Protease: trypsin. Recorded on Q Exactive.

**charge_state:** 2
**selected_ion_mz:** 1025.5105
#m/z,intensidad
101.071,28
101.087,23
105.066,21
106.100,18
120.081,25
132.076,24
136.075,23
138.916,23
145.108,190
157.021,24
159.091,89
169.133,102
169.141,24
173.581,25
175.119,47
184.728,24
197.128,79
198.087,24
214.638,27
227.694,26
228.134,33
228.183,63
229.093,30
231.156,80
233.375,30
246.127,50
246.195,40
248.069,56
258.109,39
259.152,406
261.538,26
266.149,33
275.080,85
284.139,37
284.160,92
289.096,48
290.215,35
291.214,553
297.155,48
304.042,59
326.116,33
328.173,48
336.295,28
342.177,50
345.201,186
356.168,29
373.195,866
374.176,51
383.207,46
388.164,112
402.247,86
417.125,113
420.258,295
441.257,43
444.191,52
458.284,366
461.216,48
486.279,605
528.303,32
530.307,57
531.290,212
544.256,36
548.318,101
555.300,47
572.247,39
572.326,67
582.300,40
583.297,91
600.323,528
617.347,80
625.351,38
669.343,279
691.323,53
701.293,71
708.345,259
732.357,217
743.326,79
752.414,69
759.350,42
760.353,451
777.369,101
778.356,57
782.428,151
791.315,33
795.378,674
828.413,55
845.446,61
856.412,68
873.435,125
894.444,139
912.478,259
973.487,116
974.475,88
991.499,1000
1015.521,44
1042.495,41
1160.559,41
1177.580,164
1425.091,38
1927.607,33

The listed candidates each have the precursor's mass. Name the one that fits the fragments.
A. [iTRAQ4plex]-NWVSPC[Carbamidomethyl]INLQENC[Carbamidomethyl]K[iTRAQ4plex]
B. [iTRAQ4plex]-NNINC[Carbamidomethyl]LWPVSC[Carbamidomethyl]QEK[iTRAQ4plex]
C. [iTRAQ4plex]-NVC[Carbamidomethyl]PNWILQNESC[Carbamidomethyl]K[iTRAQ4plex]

B, which is [iTRAQ4plex]-NNINC[Carbamidomethyl]LWPVSC[Carbamidomethyl]QEK[iTRAQ4plex]. Matching b and y ions: 2 for A, 14 for B and 2 for C.

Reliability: 99%
Assignments: 991.50 is y7, 373.20 is b2, 795.38 is y5, 486.28 is b3, 291.21 is y1, 600.32 is b4, 760.35 is b5, 259.15 is b1, 458.28 is a3, 420.26 is y2, 708.35 is y4, 732.36 is a5, 531.29 is y3-NH3, 145.11 is cleaved tag, 345.20 is a2, 1177.58 is y8, 894.44 is y6, 873.44 is b6, 973.49 is y7-H2O, 388.16 is internal INC[Carbamidomethyl], 169.13 is internal PV-CO, 548.32 is y3, 777.37 is y5-H2O, 284.16 is internal PVS, 583.30 is b4-NH3, 159.09 is imm(W), 974.48 is y7-NH3, 402.25 is y2-H2O, 275.08 is internal NC[Carbamidomethyl], 231.16 is a1, 743.33 is b5-NH3, 197.13 is internal PV, 701.29 is internal PVSC[Carbamidomethyl]QE, 856.41 is b6-NH3, 572.33 is a4, 845.45 is a6, 530.31 is y3-H2O, 778.36 is y5-NH3, 248.07 is internal SC[Carbamidomethyl], 691.32 is y4-NH3, 444.19 is internal PVSC[Carbamidomethyl], 342.18 is internal NIN, 289.10 is internal C[Carbamidomethyl]Q, 383.21 is internal WPV, 1042.50 is b7-NH3, 1160.56 is y8-NH3, 572.25 is internal PVSC[Carbamidomethyl]Q, 258.11 is internal QE, 284.14 is internal WP, 266.15 is internal PVS-H2O, 228.13 is internal NI, 356.17 is b2-NH3, 101.07 is imm(Q)